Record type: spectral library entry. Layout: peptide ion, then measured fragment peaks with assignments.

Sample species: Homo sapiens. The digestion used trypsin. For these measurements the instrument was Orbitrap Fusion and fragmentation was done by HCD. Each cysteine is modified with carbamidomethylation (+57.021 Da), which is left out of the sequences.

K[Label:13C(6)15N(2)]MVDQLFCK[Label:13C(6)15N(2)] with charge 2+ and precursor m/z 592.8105
• 120.08 = 25 [imm. F]
• 126.63 = 4
• 128.07 = 6
• 129.00 = 4
• 129.10 = 18
• 130.09 = 9
• 131.07 = 6
• 133.04 = 10 [imm. C(cam)]
• 133.13 = 7
• 136.08 = 16
• 136.29 = 4
• 137.10 = 9
• 137.12 = 59 [y1-H2O]
• 142.75 = 5
• 143.08 = 12
• 143.12 = 14
• 143.89 = 7
• 143.93 = 6
• 143.95 = 8
• 144.02 = 8
• 144.05 = 5
• 155.13 = 10 [y1]
• 160.04 = 9
• 173.13 = 10
• 175.12 = 7
• 178.05 = 10
• 187.14 = 9
• 210.03 = 100
• 212.02 = 7
• 215.14 = 12
• 222.14 = 7
• 223.11 = 8
• 248.82 = 7
• 251.07 = 10
• 285.01 = 18
• 315.12 = 7
• 315.16 = 22 [y2]
• 355.07 = 53
• 357.18 = 8 [internal DQL]
• 456.25 = 7 [internal VDQL]
• 462.23 = 22 [y3]
• 467.24 = 8
• 519.09 = 8
• 520.25 = 8
• 642.42 = 7
• 669.29 = 7
• 691.35 = 38
• 703.37 = 20 [y5]
• 705.38 = 7 [b6-H2O]
• 723.39 = 11 [b6]
• 725.33 = 11
• 766.05 = 9
• 818.40 = 25 [y6]
• 843.44 = 26
• 861.46 = 10
• 870.47 = 15 [b7]
• 871.45 = 11
• 879.40 = 12
• 917.46 = 49 [y7]
• 1048.50 = 37 [y8]
Estimated probability: 0.99

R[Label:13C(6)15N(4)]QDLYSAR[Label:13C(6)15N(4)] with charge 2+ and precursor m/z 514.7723
• 129.07 = 14
• 130.09 = 15
• 136.08 = 54 [imm. Y]
• 142.48 = 13
• 142.53 = 17
• 142.58 = 13
• 142.62 = 17
• 147.11 = 11
• 152.08 = 46
• 156.08 = 11
• 163.61 = 10
• 175.12 = 21
• 184.06 = 11
• 185.13 = 42 [y1]
• 189.81 = 12
• 192.01 = 26
• 210.03 = 73
• 212.04 = 14
• 222.76 = 15
• 222.84 = 12
• 223.11 = 16
• 228.77 = 11
• 239.11 = 23
• 266.16 = 20
• 276.11 = 19
• 284.17 = 34
• 288.20 = 13
• 294.12 = 29
• 343.03 = 12
• 361.70 = 16
• 363.14 = 20
• 367.21 = 13
• 381.15 = 47
• 385.22 = 16
• 396.03 = 15
• 410.20 = 34 [b3]
• 411.25 = 17
• 422.19 = 34
• 456.26 = 31
• 457.25 = 32
• 501.25 = 14
• 505.25 = 15
• 505.76 = 100 [p-H2O(2+)]
• 523.29 = 22 [b4]
• 526.21 = 15
• 544.21 = 16
• 567.29 = 15
• 585.30 = 26
• 611.36 = 50
• 619.35 = 44 [y5]
• 627.26 = 22
• 657.78 = 14
• 686.35 = 20 [b5]
• 706.32 = 44
• 707.33 = 14
• 727.38 = 37
• 739.43 = 14
• 743.36 = 26
• 817.45 = 12
• 844.41 = 32 [b7]
• 862.43 = 23 [y7]
• 890.42 = 22
• 891.41 = 16
• 897.33 = 18
Estimated probability: 0.98

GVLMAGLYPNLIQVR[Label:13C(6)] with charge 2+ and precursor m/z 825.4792
• 120.08 = 12
• 129.10 = 6 [a2]
• 131.14 = 3
• 136.08 = 13 [imm. Y]
• 142.26 = 2
• 142.27 = 3
• 157.10 = 5 [b2]
• 159.09 = 5
• 169.13 = 3
• 181.14 = 4 [y1]
• 183.11 = 2
• 197.13 = 2
• 207.11 = 2
• 217.14 = 5
• 222.29 = 2
• 225.16 = 7
• 228.13 = 3 [internal NL]
• 230.17 = 4
• 242.15 = 4 [internal IQ]
• 248.18 = 2
• 254.15 = 2
• 260.11 = 7 [internal MAG]
• 270.18 = 20 [b3]
• 283.14 = 4
• 311.14 = 6
• 320.16 = 2
• 325.19 = 3 [internal PNL]
• 341.22 = 3 [internal NLI]
• 354.68 = 2
• 359.17 = 4
• 373.19 = 4 [internal LMAG]
• 398.24 = 2
• 401.22 = 3 [b4]
• 408.27 = 5 [y3]
• 427.24 = 3
• 436.26 = 5
• 444.27 = 2
• 469.29 = 2
• 485.24 = 3
• 501.28 = 4 [a6]
• 521.35 = 5 [y4]
• 529.28 = 4 [b6]
• 614.37 = 3 [a7]
• 624.36 = 4 [b7-H2O]
• 642.37 = 3 [b7]
• 816.48 = 3 [p-H2O(2+)]
• 816.96 = 3 [p-NH3(2+)]
• 828.50 = 5 [y7-NH3]
• 832.73 = 2
• 844.52 = 3
• 845.53 = 100 [y7]
• 851.45 = 4
• 933.16 = 2
• 991.55 = 3
• 1008.59 = 60 [y8]
• 1081.70 = 3
• 1101.52 = 3
• 1121.68 = 16 [y9]
• 1122.67 = 6
• 1161.65 = 3
• 1178.70 = 60 [y10]
• 1216.25 = 3
• 1249.74 = 39 [y11]
• 1380.78 = 13 [y12]
Estimated probability: 0.99

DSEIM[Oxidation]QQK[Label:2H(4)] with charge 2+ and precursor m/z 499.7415
• 129.10 = 22
• 130.05 = 25
• 133.13 = 29 [y1-H2O]
• 134.11 = 14 [y1-NH3]
• 136.08 = 50
• 137.12 = 14
• 147.11 = 14
• 151.14 = 28 [y1]
• 157.06 = 13
• 175.07 = 81 [a2]
• 183.15 = 28
• 185.06 = 31 [b2-H2O]
• 185.13 = 18
• 189.09 = 13
• 193.10 = 39
• 197.13 = 17
• 199.07 = 21
• 203.07 = 39 [b2]
• 210.03 = 32
• 211.14 = 19
• 232.14 = 26
• 239.11 = 16
• 252.11 = 24
• 257.12 = 14
• 262.17 = 22 [y2-NH3]
• 266.16 = 14
• 279.20 = 16 [y2]
• 284.17 = 14
• 314.10 = 71 [b3-H2O]
• 332.11 = 22 [b3]
• 339.14 = 18
• 378.72 = 17
• 385.22 = 14
• 389.24 = 17 [y3-H2O]
• 390.23 = 31 [y3-NH3]
• 407.25 = 20 [y3]
• 440.25 = 17
• 456.26 = 19
• 481.30 = 16
• 490.30 = 41
• 537.27 = 15 [y4-NH3]
• 554.29 = 100 [y4]
• 574.62 = 16
• 585.31 = 15
• 587.96 = 15
• 593.63 = 67
• 593.96 = 35
• 603.37 = 43 [y5-CH4SO]
• 613.35 = 25
• 626.34 = 13
• 653.31 = 14
• 667.37 = 82 [y5]
• 714.39 = 19
• 732.42 = 31 [y6-CH4SO]
• 773.40 = 23
• 774.38 = 23
• 778.40 = 17 [y6-H2O]
• 784.42 = 13
• 785.44 = 26
• 786.43 = 21
• 787.44 = 33
• 796.42 = 55 [y6]
• 870.46 = 31
• 900.52 = 19
Estimated probability: 0.99

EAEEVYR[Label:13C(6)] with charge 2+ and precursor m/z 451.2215
• 120.10 = 1
• 121.09 = 1
• 127.09 = 1
• 130.05 = 9
• 136.08 = 18 [imm. Y]
• 155.08 = 59
• 164.11 = 6 [y1-NH3]
• 167.08 = 1
• 173.09 = 32 [a2]
• 180.14 = 2
• 181.14 = 49 [y1]
• 183.08 = 30 [b2-H2O]
• 183.11 = 4
• 195.08 = 3
• 201.09 = 9 [b2]
• 201.12 = 2
• 207.10 = 5
• 213.09 = 4
• 222.14 = 2
• 229.12 = 2 [internal EV]
• 231.10 = 2 [internal EE-CO]
• 235.14 = 4 [internal VY-CO]
• 241.08 = 28 [internal EE-H2O]
• 259.09 = 18 [internal EE]
• 263.14 = 2 [internal VY]
• 283.17 = 2
• 284.12 = 6
• 294.14 = 7
• 309.17 = 2
• 312.12 = 17 [b3-H2O]
• 312.16 = 3
• 327.18 = 26 [y2-NH3]
• 330.13 = 3 [b3]
• 340.15 = 3 [internal EEV-H2O]
• 342.18 = 1 [y5-H2O(2+)]
• 343.20 = 4
• 344.20 = 100 [y2]
• 349.19 = 2
• 358.16 = 3 [internal EEV]
• 395.16 = 4
• 408.23 = 1
• 413.17 = 1
• 423.15 = 4
• 426.24 = 5 [y3-NH3]
• 441.16 = 5 [b4-H2O]
• 442.27 = 3
• 443.27 = 83 [y3]
• 453.26 = 1
• 537.28 = 1
• 553.30 = 1
• 554.30 = 28 [y4-H2O]
• 571.31 = 4
• 572.31 = 95 [y4]
• 665.34 = 25
• 682.34 = 2
• 683.35 = 40 [y5-H2O]
• 700.35 = 3
• 701.36 = 71 [y5]
• 772.39 = 18 [y6]
Estimated probability: 0.99